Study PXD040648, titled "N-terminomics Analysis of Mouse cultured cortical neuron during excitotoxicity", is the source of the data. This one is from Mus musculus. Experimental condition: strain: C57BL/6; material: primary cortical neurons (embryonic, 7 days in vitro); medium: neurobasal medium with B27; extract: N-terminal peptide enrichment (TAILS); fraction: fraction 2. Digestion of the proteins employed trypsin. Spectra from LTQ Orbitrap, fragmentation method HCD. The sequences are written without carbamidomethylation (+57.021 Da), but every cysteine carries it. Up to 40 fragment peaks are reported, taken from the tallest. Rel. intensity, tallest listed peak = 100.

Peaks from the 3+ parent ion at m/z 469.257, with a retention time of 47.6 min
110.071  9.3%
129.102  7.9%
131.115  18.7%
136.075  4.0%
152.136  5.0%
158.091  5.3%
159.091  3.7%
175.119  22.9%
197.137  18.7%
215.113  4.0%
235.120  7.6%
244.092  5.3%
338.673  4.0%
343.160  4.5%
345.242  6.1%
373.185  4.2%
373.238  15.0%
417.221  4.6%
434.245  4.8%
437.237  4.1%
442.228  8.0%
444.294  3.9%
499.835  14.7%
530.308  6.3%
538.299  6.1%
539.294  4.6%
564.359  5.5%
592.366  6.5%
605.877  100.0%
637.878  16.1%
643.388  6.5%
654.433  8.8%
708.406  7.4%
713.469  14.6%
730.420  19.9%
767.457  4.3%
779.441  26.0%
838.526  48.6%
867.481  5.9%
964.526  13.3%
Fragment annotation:
| m/z | ion |
|---|---|
| 175.119 | y1 +R |
| 417.221 | y4 +QGG |
| 530.308 | y5 +L |
| 643.388 | y6 +L |
| 730.420 | y7 +S |
| 867.481 | y8 +H |
| 434.245 | y8++ |
| 964.526 | y9 +P |
| 343.160 | b3 +[+28.0313]-AQD |
| 442.228 | b4 +V |
| 338.673 | b6++ +PH |
| 158.091 | y1-NH3 |
| 215.113 | y2-NH3 |
| 373.185 | b7-H2O++ |
| 110.071 | immonium H |
Proposed peptide: [+28.0313]-AQDVPHSLLQGGR (90%)
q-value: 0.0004; Protein match: Nestin (Nes, Q6P5H2); Species: Mus musculus; Residues whose order the peaks leave open: A1-D3, Q10-G12